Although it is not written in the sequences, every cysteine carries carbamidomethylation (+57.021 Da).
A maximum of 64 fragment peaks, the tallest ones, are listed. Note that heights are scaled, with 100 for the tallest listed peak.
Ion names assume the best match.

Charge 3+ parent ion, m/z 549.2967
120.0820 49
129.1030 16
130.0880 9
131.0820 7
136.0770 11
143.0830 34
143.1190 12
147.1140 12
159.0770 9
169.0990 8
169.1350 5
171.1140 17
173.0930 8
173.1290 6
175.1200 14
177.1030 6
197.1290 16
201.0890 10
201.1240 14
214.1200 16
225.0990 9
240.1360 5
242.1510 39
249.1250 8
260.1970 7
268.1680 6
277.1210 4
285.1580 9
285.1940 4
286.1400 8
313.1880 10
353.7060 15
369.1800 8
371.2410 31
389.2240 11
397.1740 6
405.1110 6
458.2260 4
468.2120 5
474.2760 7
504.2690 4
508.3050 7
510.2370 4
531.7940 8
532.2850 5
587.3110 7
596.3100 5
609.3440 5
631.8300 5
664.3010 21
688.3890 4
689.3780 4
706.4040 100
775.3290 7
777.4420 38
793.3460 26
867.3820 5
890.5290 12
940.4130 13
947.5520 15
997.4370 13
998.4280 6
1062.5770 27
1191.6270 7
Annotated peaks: 175.1200: y1 | 371.2410: y3 | 508.3050: y4 | 609.3440: y5 | 706.4040: y6 | 353.7060: y6++ | 777.4420: y7 | 389.2240: y7++ | 890.5290: y8 | 947.5520: y9 | 474.2760: y9++ | 1062.5770: y10 | 531.7940: y10++ | 1191.6270: y11 | 596.3100: y11++ | 631.8300: y12++ | 143.0830: b2 | 242.1510: b3 | 313.1880: b4 | 688.3890: y6-H2O | 689.3780: y6-NH3 | 587.3110: y11-H2O++ | 285.1940: a4 | 143.1190: int(AV-CO) | 169.0990: int(AP) | 169.1350: int(PV-CO) | 171.1140: int(AV) | 173.0930: int(AE-CO) | 197.1290: int(PV) | 201.0890: int(AE) | 214.1200: int(AAA) | 286.1400: int(N[Deamidated]GL)
Rank 1: AAVAAAEN[Deamidated]GLAPTHPVR
ID confidence: very strong, 99%
Formula: C71H116N22O23; Monoisotopic mass: 1644.8584 Da; Error: +6.0 ppm; Cleavages seen: 14 of 16; Order taken from the database: P15-V16

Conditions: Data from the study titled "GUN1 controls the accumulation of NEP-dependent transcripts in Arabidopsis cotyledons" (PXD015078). Species sampled: Arabidopsis thaliana. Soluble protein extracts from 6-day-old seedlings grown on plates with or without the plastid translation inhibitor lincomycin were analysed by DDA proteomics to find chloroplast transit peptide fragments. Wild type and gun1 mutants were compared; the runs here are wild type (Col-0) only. Digestion was done with trypsin. Spectrometer: Q Exactive.